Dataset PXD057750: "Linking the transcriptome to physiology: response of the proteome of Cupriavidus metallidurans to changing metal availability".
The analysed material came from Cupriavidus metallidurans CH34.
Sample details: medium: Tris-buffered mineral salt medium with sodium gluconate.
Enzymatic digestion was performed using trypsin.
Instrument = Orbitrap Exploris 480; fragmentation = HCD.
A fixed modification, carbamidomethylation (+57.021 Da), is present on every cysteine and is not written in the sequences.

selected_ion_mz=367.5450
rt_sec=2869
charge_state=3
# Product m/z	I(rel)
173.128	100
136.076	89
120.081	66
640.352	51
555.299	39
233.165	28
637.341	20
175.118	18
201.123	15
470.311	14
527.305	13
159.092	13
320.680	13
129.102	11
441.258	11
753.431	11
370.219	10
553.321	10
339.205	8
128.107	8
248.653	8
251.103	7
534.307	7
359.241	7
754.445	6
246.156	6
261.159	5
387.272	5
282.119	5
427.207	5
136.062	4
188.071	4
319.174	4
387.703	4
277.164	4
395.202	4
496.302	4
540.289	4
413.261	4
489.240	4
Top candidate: TVFLSGHIAR [0.99]
Modifications: none | Molecular formula: C50H81N15O13 | Error: -0.6 ppm | Matched intensity: 54% | Cleavages seen: 8 of 9 | From protein: Endoribonuclease L-PSP (Protein synthesis inhibitor) (Rmet_2512, Q1LKD7) | Residues: 33-42 | Organism: Cupriavidus metallidurans | Specificity: one end was not made by the enzyme
Fragment assignments: 173.128 a2 | 120.081 Imm-F | 640.352 y6 | 233.165 int. FL-CO | 175.118 y1 | 201.123 b2 | 320.680 y6²⁺ | 753.431 y7 | 553.321 y5 | 248.653 y4²⁺ | 359.241 y3 | 246.156 y2 | 261.159 int. FL | 282.119 int. SGH | 277.164 y5²⁺ | 395.202 int. LSGH | 496.302 y4